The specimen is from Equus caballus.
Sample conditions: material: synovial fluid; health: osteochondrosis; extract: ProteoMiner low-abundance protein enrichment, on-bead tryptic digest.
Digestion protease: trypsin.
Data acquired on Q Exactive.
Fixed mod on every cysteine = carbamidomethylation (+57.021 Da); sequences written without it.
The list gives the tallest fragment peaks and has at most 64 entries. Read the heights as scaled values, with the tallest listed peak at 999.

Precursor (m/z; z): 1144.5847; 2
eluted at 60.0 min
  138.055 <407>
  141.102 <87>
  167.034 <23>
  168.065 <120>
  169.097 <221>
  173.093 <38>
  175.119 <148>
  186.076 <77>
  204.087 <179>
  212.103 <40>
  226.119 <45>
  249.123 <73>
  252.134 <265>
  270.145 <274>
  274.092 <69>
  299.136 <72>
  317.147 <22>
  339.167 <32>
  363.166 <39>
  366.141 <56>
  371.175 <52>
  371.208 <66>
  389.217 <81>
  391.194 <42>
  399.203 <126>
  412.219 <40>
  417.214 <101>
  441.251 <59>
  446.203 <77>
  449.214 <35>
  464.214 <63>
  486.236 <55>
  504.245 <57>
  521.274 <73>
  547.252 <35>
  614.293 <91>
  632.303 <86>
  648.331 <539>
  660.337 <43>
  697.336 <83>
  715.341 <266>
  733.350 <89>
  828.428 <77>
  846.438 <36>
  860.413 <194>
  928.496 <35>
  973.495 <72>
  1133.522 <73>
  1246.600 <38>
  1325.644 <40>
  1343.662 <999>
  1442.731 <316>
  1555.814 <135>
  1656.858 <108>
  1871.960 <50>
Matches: {"PATFSQTIVPICLPDSGLSER": 0.99}
Mods: only the fixed ones; Calculated monoisotopic mass: 2287.1518 Da; Mass error: +1.3 ppm; Backbone bonds with an ion: 15 of 20; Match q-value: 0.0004; Taxon: Equus caballus; Order not fixed by the main ion series: P1-A2, P14-D15, S16-L18, S19-E20
Annotation: a2+ (141.102), b2+ (169.097), int(AT) (173.093), y1+ (175.119), int(TF) (249.123), b3-H2O+ (252.134), b3+ (270.145), int(SQT-H2O) (299.136), int(SQT) (317.147), int(FSQ) (363.166), int(PIC) (371.175), a4+ (389.217), y3+ (391.194), b4-H2O+ (399.203), b4+ (417.214), int(TFSQ) (464.214), b5-H2O+ (486.236), b5+ (504.245), b6-H2O+ (614.293), b6+ (632.303), y6+ (648.331), b7-H2O+ (715.341), b7+ (733.350), b8-H2O+ (828.428), b8+ (846.438), y8+ (860.413), y9+ (973.495), y10+ (1133.522), y11+ (1246.600), y12-H2O+ (1325.644), y12+ (1343.662), y13+ (1442.731), y14+ (1555.814), y15+ (1656.858), y17+ (1871.960)